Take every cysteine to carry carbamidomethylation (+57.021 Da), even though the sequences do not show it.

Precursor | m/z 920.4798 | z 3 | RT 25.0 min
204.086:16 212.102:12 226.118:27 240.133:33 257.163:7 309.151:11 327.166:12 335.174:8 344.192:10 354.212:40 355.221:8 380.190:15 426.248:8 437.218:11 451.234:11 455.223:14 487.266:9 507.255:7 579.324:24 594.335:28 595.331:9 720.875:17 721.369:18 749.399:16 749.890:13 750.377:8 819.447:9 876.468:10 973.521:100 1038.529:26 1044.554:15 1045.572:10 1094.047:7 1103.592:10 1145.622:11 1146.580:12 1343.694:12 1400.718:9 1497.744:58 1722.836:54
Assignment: GTAPAASQPAGKPQPGPTTAPGPQPAGPPR (strong, 90%)
Modified residues: none
Formula: C120H191N37O38
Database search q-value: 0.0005
Organism: Mus musculus
Measured neutral mass: 2758.418 Da
Residues the ladder does not order: G1-P4, A5-Q8, P9-K12, P13-Q14, P17-T18, P23-Q24, P25-A26, G27-R30
What each peak is: 426.248 y4; 594.335 y6 +PA; 819.447 y8 +PQ; 876.468 y9 +G; 973.521 y10 +P; 487.266 y10^2; 1044.554 y11 +A; 1145.622 y12 +T; 1343.694 y14 +PT; 1400.718 y15 +G; 1497.744 y16 +P; 749.399 y16^2; 1722.836 y18 +PQ; 1038.529 y22^2; 327.166 b4; 1094.047 y23-17^2; 212.102 b3-18; 309.151 b4-18; 380.190 b5-18; 451.234 b6-18; 226.118 internal QP; 240.133 internal APA; 257.163 internal AGK; 354.212 internal KPQ; 455.223 internal PAASQ; 579.324 internal PAGKPQ; 355.221 internal KPQ 13C; 595.331 y6 13C; 749.890 y16^2 13C; 1045.572 y11 13C

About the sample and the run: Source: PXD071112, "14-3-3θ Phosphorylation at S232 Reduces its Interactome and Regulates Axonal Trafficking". The sample was taken from Mus musculus. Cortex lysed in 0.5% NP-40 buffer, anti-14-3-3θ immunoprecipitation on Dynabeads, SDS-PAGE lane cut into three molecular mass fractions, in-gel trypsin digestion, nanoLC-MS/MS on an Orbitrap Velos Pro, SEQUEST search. Sample conditions: material: cerebral cortex; genotype: 14-3-3θ S232A knock-in; sex: male; time: 3 months of age; extract: anti-14-3-3θ immunoprecipitation. Proteolysis was carried out with trypsin. Data were collected with HCD fragmentation on LTQ Orbitrap Velos.